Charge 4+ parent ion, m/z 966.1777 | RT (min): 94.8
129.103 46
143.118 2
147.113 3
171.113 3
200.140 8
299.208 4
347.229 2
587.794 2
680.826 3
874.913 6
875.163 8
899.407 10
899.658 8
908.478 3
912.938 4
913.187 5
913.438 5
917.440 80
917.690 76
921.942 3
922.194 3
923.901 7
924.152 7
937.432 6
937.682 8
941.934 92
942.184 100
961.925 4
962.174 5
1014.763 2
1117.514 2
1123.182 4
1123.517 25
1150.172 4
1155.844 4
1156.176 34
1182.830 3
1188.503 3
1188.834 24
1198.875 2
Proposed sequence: VAKPDLVHQEAVDKEES(+79.97)YES(+79.97)SGEHESLTMESLK
ID confidence: very low
Lower-ranked matches: VAKPDLVHQEAVDKEES(+79.97)YESS(+79.97)GEHESLTMESLK [very low]; VAKPDLVHQEAVDKEESYES(+79.97)S(+79.97)GEHESLTMESLK [very low]; VAKPDLVHQEAVDKEES(+79.97)Y(+79.97)ESSGEHESLTMESLK [very low]
Matched peaks (best match): 129.103 [y1-H2O]; 962.174 [precursor-NH3++++ isotope]; 961.925 [precursor-NH3++++]; 299.208 [b3]; 1188.503 [y30+++]; 147.113 [y1]; 680.826 [y12++]; 171.113 [b2]; 908.478 [y8]; 347.229 [y3]; 587.794 [y10++]; 143.118 [a2]

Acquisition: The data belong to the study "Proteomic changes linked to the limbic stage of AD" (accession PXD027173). Taxonomy: Homo sapiens. Protease: trypsin. The mass spectrometer used was Q Exactive HF, with HCD as the fragmentation method.